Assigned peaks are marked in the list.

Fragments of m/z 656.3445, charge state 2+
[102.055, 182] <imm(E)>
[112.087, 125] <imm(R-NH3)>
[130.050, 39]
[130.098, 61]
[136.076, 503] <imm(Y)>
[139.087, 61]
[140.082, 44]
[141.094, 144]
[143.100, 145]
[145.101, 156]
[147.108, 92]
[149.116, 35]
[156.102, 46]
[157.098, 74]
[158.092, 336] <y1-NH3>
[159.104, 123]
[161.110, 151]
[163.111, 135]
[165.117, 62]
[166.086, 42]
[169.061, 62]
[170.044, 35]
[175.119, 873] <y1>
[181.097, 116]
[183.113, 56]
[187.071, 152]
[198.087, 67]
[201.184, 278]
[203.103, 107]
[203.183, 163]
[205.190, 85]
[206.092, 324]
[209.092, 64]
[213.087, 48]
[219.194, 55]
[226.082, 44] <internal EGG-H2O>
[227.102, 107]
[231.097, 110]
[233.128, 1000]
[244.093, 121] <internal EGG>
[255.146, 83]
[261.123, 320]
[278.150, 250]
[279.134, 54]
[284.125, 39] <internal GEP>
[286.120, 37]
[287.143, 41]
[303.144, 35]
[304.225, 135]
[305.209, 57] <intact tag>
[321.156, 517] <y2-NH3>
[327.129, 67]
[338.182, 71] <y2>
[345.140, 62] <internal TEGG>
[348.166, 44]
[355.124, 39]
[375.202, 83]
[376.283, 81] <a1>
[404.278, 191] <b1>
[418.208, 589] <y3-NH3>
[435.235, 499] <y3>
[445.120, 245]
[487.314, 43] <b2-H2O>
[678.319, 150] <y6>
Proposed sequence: [iTRAQ8plex]-VTEGGEPYR
Match probability: 0.99
Monoisotopic mass: 1310.6773 Da; Mass error: -2.2 ppm; Order not fixed by the main ion series: T2-E3, G4-E6

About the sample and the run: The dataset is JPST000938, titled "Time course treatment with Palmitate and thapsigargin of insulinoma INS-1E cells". Sample from Rattus rattus. Sample details: material: INS-1E insulinoma cells; strain: INS-1E. Digestion protease: trypsin. These are HCD spectra acquired on LTQ Orbitrap Velos.